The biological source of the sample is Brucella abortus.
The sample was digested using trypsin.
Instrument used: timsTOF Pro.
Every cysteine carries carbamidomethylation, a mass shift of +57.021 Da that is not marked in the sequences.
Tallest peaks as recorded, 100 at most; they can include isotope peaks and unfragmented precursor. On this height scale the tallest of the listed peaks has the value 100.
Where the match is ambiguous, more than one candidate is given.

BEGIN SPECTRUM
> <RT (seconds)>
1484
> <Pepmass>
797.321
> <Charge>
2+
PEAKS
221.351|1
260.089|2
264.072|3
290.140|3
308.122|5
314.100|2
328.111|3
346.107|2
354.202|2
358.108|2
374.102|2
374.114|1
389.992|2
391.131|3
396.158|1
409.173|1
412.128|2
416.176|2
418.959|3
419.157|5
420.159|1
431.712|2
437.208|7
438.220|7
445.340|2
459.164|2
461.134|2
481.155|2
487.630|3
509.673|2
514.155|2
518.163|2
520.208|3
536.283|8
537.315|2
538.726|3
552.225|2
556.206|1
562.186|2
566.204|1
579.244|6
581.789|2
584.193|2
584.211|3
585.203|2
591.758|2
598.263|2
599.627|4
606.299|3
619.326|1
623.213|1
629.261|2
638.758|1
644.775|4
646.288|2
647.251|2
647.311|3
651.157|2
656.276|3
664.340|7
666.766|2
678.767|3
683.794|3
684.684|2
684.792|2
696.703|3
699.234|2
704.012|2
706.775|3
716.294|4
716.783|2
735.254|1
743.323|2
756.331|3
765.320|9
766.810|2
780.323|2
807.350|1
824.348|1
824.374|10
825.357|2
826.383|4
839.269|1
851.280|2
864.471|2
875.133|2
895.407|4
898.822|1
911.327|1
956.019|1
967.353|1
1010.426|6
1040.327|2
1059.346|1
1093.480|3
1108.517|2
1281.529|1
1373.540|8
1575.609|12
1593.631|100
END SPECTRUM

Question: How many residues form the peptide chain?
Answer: Peptide length = 13 residues.

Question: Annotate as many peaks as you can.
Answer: 290.140 (y2 +DR) | 437.208 (y3 +F) | 536.283 (y4 +V) | 664.340 (y5 +Q) | 824.374 (y6 +C) | 895.407 (y7 +A) | 1010.426 (y8 +D) | 579.244 (y9 2+ +M[Oxidation]) | 1373.540 (y11 +SE) | 308.122 (b3 +YGS) | 584.193 (b5 +EM[Oxidation]) | 699.234 (b6 +D) | 647.311 (y5-NH3) | 807.350 (y6-NH3) | 678.767 (y11-NH3 2+) | 706.775 (y12-H2O 2+) | 419.157 (b4-H2O) | 1040.327 (b9-H2O) | 556.206 (a5) | 765.320 (parent-CH4SO 2+) | 1593.631 (parent) | 420.159 (b4-H2O 13C)

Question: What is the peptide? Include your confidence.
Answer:
1) YGSEM[Oxidation]DACQVFDR (confident)

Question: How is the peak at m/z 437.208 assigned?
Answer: m/z 437.208, ion y3, the last 3 residues (FDR), charge 1+.

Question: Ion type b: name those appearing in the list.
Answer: b3, b5 and b6.

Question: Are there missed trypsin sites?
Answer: No.

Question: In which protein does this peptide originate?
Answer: Vitamin B12-dependent ribonucleotide reductase (BruAb1_1048, Q57D87), residues 103 to 115.